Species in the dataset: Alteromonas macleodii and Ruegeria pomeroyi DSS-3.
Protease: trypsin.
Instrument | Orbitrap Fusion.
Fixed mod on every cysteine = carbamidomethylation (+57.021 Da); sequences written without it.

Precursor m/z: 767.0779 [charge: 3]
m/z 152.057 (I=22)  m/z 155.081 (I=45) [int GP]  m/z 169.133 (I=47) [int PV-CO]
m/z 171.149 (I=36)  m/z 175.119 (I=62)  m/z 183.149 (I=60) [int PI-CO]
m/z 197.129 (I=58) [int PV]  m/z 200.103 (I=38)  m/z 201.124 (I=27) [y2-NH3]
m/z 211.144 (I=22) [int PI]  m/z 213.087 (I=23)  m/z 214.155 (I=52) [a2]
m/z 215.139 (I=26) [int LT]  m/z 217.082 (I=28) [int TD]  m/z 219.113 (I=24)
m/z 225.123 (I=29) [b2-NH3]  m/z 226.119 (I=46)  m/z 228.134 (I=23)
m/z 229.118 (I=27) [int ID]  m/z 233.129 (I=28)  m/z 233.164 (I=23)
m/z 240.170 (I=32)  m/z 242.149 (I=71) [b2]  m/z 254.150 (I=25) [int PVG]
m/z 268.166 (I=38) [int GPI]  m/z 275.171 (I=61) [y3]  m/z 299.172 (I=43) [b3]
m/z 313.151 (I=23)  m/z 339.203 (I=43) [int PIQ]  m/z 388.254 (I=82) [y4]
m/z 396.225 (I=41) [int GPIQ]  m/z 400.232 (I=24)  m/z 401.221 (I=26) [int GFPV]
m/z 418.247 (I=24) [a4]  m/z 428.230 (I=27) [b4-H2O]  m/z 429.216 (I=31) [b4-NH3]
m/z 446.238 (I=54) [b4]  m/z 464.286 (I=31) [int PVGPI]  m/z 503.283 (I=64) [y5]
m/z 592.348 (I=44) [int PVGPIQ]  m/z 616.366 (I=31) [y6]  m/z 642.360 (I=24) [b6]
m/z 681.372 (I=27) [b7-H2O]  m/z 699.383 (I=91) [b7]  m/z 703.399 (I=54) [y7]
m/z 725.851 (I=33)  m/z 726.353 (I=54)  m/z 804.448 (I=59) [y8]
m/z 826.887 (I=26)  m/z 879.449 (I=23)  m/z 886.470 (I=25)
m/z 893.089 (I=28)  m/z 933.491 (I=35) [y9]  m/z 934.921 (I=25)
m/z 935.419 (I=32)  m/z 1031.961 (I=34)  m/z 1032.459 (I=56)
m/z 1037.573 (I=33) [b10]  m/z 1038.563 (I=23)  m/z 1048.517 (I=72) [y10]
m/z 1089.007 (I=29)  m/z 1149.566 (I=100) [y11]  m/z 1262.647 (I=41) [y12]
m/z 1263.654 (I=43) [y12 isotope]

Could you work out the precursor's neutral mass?
In daltons, 2298.212, from (m/z − 1.00728) × 3.

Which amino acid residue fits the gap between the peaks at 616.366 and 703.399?
The gap comes to 87.033. The residue that fits is serine (S), residue mass 87.032.

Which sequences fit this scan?
QLGFPVGPIQLTDETSIDLGAK
Conf.: 0.98

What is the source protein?
Fatty oxidation complex, alpha subunit (fabJ-1, Q5LPC8, Ruegeria pomeroyi), residues 542 to 563.

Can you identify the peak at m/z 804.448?
The peak at m/z 804.448 comes from y8, that is, the last 8 residues (TSIDLGAK), charge 1+.

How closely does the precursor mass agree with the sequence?
Calculation gives m/z 767.0775, hence an error of +0.5 ppm.